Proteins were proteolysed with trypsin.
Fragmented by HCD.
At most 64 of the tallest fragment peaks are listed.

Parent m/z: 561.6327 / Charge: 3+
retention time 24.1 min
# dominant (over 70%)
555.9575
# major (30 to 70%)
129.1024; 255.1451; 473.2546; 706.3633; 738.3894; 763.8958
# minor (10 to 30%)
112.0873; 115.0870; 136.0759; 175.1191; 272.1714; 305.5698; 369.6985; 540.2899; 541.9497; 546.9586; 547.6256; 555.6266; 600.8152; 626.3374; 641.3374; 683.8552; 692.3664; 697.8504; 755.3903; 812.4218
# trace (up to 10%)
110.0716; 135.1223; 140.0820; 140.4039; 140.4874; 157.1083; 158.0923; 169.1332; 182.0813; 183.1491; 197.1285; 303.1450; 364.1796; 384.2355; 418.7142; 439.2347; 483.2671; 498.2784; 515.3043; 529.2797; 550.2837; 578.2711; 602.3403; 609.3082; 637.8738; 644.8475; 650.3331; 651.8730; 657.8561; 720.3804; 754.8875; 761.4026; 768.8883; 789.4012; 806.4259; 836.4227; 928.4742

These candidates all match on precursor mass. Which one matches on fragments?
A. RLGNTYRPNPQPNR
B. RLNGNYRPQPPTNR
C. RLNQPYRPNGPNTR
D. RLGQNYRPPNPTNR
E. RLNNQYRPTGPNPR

E
How many b and y ions match? 3 for A, 7 for B, 6 for C, 3 for D and 18 for E.

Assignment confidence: secure
Annotation: 555.9575 prec-NH3 3+, 738.3894 y7, 706.3633 b12 2+, 255.1451 y2-NH3, 473.2546 b7 2+, 763.8958 y13 2+, 136.0759 imm(Y), 600.8152 b10 2+, 175.1191 y1, 626.3374 b5, 697.8504 b12-NH3 2+, 112.0873 imm(R-NH3), 272.1714 y2, 641.3374 y6, 369.6985 y7 2+, 540.2899 y5, 755.3903 b13 2+ M+1, 555.6266 prec-H2O 3+, 754.8875 b13 2+, 498.2784 b4, 157.1083 y1-H2O, 928.4742 b7-NH3, 789.4012 b6, 529.2797 y9 2+, 609.3082 b5-NH3, 158.0923 y1-NH3, 483.2671 y4, 650.3331 y11 2+, 384.2355 b3, 439.2347 y8-NH3 2+, 761.4026 a6, 720.3804 y7-H2O